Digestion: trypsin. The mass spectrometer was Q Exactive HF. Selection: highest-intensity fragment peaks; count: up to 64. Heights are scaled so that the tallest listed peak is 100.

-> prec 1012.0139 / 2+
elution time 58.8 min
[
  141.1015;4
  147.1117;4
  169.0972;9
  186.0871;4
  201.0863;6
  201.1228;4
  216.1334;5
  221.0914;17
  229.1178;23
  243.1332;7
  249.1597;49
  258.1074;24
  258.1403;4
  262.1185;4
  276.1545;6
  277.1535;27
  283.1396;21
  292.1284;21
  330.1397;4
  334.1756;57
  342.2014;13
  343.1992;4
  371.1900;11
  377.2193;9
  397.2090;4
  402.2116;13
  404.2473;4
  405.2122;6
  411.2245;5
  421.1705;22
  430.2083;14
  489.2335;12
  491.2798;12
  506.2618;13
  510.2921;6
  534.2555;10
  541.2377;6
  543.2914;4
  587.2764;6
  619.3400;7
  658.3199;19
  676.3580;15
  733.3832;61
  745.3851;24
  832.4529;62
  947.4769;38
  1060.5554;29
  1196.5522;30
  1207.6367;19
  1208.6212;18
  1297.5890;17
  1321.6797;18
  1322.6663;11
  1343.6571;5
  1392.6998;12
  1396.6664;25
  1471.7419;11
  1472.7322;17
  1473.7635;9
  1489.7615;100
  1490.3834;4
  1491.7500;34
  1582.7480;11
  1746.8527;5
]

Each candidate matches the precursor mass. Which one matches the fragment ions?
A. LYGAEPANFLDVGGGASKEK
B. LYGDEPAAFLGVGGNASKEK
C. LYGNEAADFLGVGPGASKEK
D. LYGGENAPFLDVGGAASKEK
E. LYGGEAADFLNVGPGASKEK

The answer is A. The number of matched b and y ions is 20 for A, 9 for B, 8 for C, 7 for D and 8 for E.

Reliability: secure
Marked peaks:
141.1015: PA-CO internal
147.1117: y1
169.0972: PA internal
186.0871: AN internal
201.0863: AE internal
201.1228: LD-CO internal
216.1334: SK internal
221.0914: YG internal
229.1178: LD internal
249.1597: a2
258.1074: GAE internal
258.1403: y2-H2O
262.1185: NF internal
276.1545: y2
277.1535: b2
283.1396: PAN internal
292.1284: YGA internal
334.1756: b3
377.2193: a4
404.2473: y3
405.2122: b4
421.1705: YGAE internal
430.2083: PANF internal
491.2798: y4
506.2618: a5
534.2555: b5
543.2914: PANFL internal
619.3400: y6
658.3199: PANFLD internal
676.3580: y7
733.3832: y8
745.3851: y15++
832.4529: y9
947.4769: y10
1060.5554: y11
1207.6367: y12
1321.6797: y13
1392.6998: y14
1471.7419: y15-H2O
1472.7322: y15-NH3
1489.7615: y15
1746.8527: y18